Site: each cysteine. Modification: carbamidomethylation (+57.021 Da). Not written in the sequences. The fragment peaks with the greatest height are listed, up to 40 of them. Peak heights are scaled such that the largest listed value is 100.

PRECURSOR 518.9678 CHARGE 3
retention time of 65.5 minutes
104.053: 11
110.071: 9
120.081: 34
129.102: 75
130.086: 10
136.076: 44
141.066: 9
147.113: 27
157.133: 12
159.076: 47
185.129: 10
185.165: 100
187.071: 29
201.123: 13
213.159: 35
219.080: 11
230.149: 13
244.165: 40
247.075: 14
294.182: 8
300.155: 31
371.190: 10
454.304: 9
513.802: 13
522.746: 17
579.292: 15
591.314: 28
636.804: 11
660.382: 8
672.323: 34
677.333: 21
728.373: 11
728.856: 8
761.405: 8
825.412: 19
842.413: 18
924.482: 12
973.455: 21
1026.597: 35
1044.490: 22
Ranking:
1) DALTKPLYQAPIPK (90%)
Precursor mass error: -0.1 ppm; Share of listed intensity explained: 43%; Bonds covered: 6 of 13; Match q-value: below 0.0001; Precursor neutral mass: 1553.882 Da
Assigned peaks:
y1-H2O	129.102
a2	159.076
imm(Y)	136.076
y2	244.165
y9	1026.597
b3	300.155
b2	187.071
b11-NH3++	591.314
y1	147.113
y9++	513.802
y1-NH3	130.086
y4	454.304
Probably mixed in: VLADLAMNHPEAFK (3+, m/z 519.27): b2 213.159, y2 294.182, y6 728.373, y7 842.413, y8 973.455, y9 1044.490

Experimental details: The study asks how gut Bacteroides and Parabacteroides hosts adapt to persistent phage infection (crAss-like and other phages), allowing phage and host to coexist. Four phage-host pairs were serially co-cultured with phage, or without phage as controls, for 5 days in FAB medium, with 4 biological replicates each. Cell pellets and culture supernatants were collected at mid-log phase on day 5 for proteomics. The peptides come from proteins digested with trypsin. Run on Orbitrap Exploris 480, fragmented with HCD.